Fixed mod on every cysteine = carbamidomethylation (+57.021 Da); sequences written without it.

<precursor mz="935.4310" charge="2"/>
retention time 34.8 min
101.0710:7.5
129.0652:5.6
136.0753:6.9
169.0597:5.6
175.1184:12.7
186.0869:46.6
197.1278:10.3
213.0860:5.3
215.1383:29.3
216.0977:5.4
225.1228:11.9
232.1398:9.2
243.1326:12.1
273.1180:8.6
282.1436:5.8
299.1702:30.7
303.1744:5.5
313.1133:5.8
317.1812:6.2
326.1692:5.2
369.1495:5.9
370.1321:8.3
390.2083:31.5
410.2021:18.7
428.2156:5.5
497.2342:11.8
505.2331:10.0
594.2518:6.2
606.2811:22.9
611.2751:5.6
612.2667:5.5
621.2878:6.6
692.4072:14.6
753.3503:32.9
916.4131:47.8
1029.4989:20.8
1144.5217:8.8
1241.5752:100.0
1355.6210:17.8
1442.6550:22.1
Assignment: EIGQSNPDIYFTDSAGR
Probability correct: 99%
Competing matches: none close
Modifications: none
Formula: C80H120N22O30
Intensity explained: 90%
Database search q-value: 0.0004
Matched peaks:
| m/z | ion |
|---|---|
| 1241.5752 | y11 |
| 916.4131 | y8 |
| 186.0869 | internal GQ |
| 753.3503 | y7 |
| 390.2083 | y4 |
| 299.1702 | internal IGQ |
| 215.1383 | a2 |
| 606.2811 | y6 |
| 1442.6550 | y13 |
| 1029.4989 | y9 |
| 410.2021 | b4-H2O |
| 1355.6210 | y12 |
| 175.1184 | y1 |
| 243.1326 | b2 |
| 225.1228 | b2-H2O |
| 497.2342 | b5-H2O |
| 505.2331 | y5 |
| 232.1398 | y2 |
| 1144.5217 | y10 |
| 273.1180 | internal GQS |
| 101.0710 | imm Q |
| 136.0753 | imm Y |
| 621.2878 | y11²⁺ |
| 282.1436 | b3-H2O |
| 129.0652 | internal AG |
| 611.2751 | b6-H2O |
| 303.1744 | y3 |
| 428.2156 | b4 |
| 612.2667 | b6-NH3 |
| 216.0977 | internal QS |
| 213.0860 | internal PD |
| 326.1692 | internal PDI |

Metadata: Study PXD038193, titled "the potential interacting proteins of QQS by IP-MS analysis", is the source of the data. Taxonomy: Arabidopsis thaliana. The study looks for proteins that interact with QQS in Arabidopsis anthers at flower stages 12-15. Anthers from plants overexpressing tagged QQS (35S:QQS-Flag or 35S:QQS-GFP) and from wild type were immunoprecipitated with anti-FLAG or anti-GFP and analysed by MS. Wild type serves as the background control for each tag. Anthers at flower stages 12-15 were collected; proteins were immunoprecipitated via the FLAG or GFP tag and analysed by LC-MS/MS on an LTQ instrument. Conditions of this sample: material: anthers; time: flower stage 12-15; genotype: QQS overexpression (35S:QQS-Flag); extract: anti-FLAG immunoprecipitation. Proteolysis was carried out with trypsin. For these measurements the instrument was LTQ and fragmentation was done by HCD.